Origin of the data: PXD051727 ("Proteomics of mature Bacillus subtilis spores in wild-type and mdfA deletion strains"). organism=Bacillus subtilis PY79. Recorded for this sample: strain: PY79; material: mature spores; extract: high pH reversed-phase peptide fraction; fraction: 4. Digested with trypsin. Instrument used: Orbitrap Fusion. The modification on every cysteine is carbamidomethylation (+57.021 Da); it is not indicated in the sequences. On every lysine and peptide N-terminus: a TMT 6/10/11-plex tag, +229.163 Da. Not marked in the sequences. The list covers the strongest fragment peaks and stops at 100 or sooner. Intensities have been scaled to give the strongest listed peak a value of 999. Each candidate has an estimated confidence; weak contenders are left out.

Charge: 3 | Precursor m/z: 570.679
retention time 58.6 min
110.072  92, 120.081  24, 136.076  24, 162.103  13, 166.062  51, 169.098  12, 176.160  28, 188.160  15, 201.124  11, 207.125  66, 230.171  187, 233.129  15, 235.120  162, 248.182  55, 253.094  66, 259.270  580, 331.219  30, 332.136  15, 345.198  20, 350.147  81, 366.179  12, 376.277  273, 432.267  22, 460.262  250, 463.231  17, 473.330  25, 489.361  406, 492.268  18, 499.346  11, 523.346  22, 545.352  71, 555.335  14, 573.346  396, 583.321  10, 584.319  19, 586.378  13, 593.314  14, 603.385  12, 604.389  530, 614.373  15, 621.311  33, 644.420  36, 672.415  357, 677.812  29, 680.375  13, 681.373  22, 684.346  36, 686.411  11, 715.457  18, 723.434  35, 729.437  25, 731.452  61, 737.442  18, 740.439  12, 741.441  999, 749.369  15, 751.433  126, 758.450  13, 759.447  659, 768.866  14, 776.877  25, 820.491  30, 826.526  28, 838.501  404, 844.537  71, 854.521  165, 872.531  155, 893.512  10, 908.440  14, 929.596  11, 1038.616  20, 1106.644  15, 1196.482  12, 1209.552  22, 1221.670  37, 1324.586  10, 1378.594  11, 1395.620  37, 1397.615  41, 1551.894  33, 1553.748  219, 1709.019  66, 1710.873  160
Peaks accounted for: 376.277 [y(1)]; 489.361 [y(2)]; 604.389 [y(3)]; 741.441 [y(4)]; 838.501 [y(5)]; 1038.616 [y(7)]; 331.219 [b(1)]; 460.262 [b(2)]; 573.346 [b(3)]; 672.415 [b(4)]; 759.447 [b(5)]; 872.531 [b(6)]; 1106.644 [b(8)]; 1221.670 [b(9)]; 586.378 [y(3)-18]; 723.434 [y(4)-18]; 820.491 [y(5)-18]; 555.335 [b(3)-18]; 854.521 [b(6)-18]; 432.267 [a(2)]; 545.352 [a(3)]; 644.420 [a(4)]; 731.452 [a(5)]; 844.537 [a(6)]; 201.124 [SL internal]; 207.125 [PH-28 internal]; 235.120 [PH internal]; 253.094 [HD internal]; 350.147 [PHD internal]; 366.179 [HDI internal]; 463.231 [LPHD internal]; 110.072 [H immonium]; 230.171 [intact tag]
Possible identities:
  TEIVSLPHDIK (99%)
Mods: only the fixed ones; Elemental formula: C72[13C]8H134N16[15N]2O22; Intensity explained: 73%; Cleavages seen: 10 of 10